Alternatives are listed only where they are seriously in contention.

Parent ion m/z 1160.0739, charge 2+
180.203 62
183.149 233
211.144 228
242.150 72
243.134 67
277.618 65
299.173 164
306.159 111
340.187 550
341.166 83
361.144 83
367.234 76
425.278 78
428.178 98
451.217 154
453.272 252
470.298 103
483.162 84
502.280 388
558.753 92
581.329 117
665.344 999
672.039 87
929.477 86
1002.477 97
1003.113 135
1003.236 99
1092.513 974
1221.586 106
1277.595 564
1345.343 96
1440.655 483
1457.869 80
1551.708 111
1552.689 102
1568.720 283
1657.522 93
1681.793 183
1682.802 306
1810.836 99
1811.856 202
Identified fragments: 306.159 is y2, 502.280 is y4, 665.344 is y5, 1092.513 is y9, 1277.595 is y11, 1440.655 is y12, 1568.720 is y13, 1681.793 is y14, 1810.836 is y15, 299.173 is b3, 1002.477 is y17-NH3++, 183.149 is internal PL-CO, 211.144 is internal PL, 242.150 is internal LQ, 243.134 is internal LE, 340.187 is internal PLE, 428.178 is internal PQSD, 453.272 is internal PLEL, 581.329 is internal PLELQ, 1682.802 is y14 13C
Call: LGQPLELQYGQPQSDYPVMR
Conf.: 99%
Competing matches: nothing close
Elemental formula: C103H159N27O32S
Error: -1.4 ppm
Matched intensity: 75%
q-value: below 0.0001
Source protein: DUF541 domain-containing protein (CT1867, Q8KBC2)
Protein positions: 174-193
Measured neutral mass: 2318.133 Da

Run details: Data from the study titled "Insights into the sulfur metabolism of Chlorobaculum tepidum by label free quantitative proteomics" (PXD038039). The sample derives from Chlorobaculum tepidum TLS. Label-free proteomics of the green sulfur bacterium Chlorobaculum tepidum at different metabolic states: sulfur production (10 h), start (20 h) and end (40 h) of sulfur consumption after incubation. Whole cell lysates and purified extracellular sulfur globules were analysed. Conditions of this sample: material: whole cell lysate; time: 40 hours post incubation. Protein cleavage by trypsin. The method of fragmentation was HCD.